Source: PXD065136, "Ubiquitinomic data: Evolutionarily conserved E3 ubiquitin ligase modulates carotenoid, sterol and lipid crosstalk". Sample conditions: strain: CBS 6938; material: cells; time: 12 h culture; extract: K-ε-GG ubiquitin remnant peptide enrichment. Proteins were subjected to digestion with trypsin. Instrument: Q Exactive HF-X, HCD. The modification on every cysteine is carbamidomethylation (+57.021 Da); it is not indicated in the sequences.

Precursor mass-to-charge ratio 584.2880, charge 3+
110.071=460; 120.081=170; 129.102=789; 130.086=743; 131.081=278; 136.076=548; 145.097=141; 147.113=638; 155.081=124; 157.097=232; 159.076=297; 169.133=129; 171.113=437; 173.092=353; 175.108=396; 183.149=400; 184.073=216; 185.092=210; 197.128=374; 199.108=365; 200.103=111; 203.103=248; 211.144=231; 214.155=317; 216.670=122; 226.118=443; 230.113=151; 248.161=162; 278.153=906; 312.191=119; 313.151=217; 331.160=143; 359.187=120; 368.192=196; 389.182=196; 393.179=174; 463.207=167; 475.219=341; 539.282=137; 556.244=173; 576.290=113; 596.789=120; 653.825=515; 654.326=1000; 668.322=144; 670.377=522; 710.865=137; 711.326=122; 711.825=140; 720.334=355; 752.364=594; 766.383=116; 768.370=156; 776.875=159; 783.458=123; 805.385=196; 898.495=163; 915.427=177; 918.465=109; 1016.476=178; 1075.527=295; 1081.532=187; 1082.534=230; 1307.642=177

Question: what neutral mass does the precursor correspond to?
It comes to 1749.842 Da, via (m/z − 1.00728) × 3.

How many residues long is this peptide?
Its length is 16 residues.

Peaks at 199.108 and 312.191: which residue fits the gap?
The difference is 113.083, which corresponds to leucine or isoleucine (L/I), residue mass 113.084.

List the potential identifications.
1. TPLSAAGHTYPVYDMK, 0.99

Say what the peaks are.
110.071 imm(H) | 129.102 y1-H2O | 130.086 y1-NH3 | 136.076 imm(Y) | 147.113 y1 | 171.113 a2 | 199.108 b2 | 200.103 internal AAG | 230.113 internal SAA | 278.153 y2 | 312.191 b3 | 359.187 b8-H2O^2+ | 368.192 b8^2+ | 393.179 y3 | 475.219 internal PVYD | 556.244 y4 | 711.326 y13-H2O^2+ | 711.825 y13-NH3^2+ | 720.334 y13^2+ | 752.364 y6 | 768.370 y14-NH3^2+ | 776.875 y14^2+ | 915.427 y7 | 1016.476 y8

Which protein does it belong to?
Cytoplasmic dynein intermediate chain (A0A0F7SVT7), residues 417 to 432.

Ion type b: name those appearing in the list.
b2, b3 and b8.